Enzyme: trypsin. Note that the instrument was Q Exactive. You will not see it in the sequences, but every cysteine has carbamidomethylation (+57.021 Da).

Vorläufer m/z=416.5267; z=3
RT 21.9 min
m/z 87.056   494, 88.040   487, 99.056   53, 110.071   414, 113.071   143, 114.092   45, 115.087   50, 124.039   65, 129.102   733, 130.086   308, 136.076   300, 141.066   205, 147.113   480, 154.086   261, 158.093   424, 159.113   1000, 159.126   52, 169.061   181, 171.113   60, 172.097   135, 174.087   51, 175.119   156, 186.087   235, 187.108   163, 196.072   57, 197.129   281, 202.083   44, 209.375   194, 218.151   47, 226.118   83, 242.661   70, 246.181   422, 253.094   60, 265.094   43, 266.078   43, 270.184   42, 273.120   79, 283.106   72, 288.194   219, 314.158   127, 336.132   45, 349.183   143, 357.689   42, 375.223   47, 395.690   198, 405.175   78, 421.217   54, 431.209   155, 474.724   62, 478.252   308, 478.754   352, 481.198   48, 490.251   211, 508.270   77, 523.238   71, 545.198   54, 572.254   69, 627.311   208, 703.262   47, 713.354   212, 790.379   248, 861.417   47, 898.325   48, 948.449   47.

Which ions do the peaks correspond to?
147.113: y1 +K | 246.181: y2 +V | 375.223: y3 +E | 490.251: y4 +D | 627.311: y5 +H | 314.158: y5++ | 790.379: y6 +Y | 395.690: y6++ | 861.417: y7 +A | 431.209: y7++ | 948.449: y8 +S | 474.724: y8++ | 186.087: b2 +NA | 129.102: y1-H2O | 130.086: y1-NH3 | 523.238: y9-NH3++ | 169.061: b2-NH3 | 283.106: b3-NH3 | 87.056: a1 | 158.093: a2 | 174.087: internal NS-CO | 202.083: internal NS | 253.094: internal HD | 273.120: internal ANS | 545.198: internal YHDE | 88.040: Imm-D | 110.071: Imm-H | 136.076: Imm-Y

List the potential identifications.
NANSAYHDEVK (99%)

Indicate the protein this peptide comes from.
Small ribosomal subunit protein uS8 (rpsH, A0A9R0NRA1), residues 16 to 26.